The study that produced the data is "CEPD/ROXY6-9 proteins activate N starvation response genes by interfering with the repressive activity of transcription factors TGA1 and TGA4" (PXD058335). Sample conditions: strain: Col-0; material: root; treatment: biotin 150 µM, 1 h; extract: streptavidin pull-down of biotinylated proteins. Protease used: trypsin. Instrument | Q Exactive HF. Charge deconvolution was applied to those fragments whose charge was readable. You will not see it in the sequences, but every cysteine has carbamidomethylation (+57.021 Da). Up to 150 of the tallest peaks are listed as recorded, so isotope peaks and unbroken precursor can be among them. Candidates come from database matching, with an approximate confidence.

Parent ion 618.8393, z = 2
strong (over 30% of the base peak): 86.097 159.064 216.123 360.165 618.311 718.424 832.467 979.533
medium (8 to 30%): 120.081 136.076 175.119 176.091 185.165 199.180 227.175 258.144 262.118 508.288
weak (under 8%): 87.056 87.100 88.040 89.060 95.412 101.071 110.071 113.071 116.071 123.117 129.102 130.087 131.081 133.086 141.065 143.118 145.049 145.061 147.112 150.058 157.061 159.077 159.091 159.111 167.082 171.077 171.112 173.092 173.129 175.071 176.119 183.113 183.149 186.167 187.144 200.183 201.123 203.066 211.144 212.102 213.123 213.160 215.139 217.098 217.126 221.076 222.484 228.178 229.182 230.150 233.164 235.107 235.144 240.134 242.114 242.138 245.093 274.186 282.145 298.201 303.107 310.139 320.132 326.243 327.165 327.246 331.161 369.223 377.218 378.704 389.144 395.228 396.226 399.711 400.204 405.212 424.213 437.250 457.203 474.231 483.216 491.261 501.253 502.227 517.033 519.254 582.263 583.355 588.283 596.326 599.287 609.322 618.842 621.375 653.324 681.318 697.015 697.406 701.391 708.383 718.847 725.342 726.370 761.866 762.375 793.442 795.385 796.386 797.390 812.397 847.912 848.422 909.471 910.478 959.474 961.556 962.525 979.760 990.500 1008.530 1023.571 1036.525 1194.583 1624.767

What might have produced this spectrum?
SGIFNPIAYVR [99%]

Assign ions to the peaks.
* 718.424 = y6
* 86.097 = immonium L/I
* 832.467 = y7
* 979.533 = y8
* 258.144 = b3
* 120.081 = immonium F
* 136.076 = immonium Y
* 508.288 = y4
* 262.118 = FN internal
* 175.119 = y1
* 621.375 = y5
* 437.250 = y3
* 87.100 = immonium L/I M+1
* 212.102 = NP internal
* 502.227 = b5-NH3
* 230.150 = a3
* 491.261 = y4-NH3
* 183.149 = PI-CO internal
* 274.186 = y2
* 240.134 = b3-H2O
* 377.218 = a4
* 396.226 = NPIA internal
* 618.842 = precursor(2+)
* 701.391 = y6-NH3
* 405.212 = b4
* 145.061 = b2
* 519.254 = b5
* 211.144 = PI internal
* 235.107 = AY internal
* 87.056 = immonium N
* 143.118 = GI-CO internal
* 599.287 = b6-NH3
* 171.112 = GI internal

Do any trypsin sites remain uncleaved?
It has none.

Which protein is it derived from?
Mediator of RNA polymerase II transcription subunit 12 (MED12, H3K2Y6), residues 673 to 683 (not unique: other genes encoding it, 4).

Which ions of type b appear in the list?
b2, b3, b4 and b5.

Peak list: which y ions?
y1, y2, y3, y4, y5, y6, y7 and y8.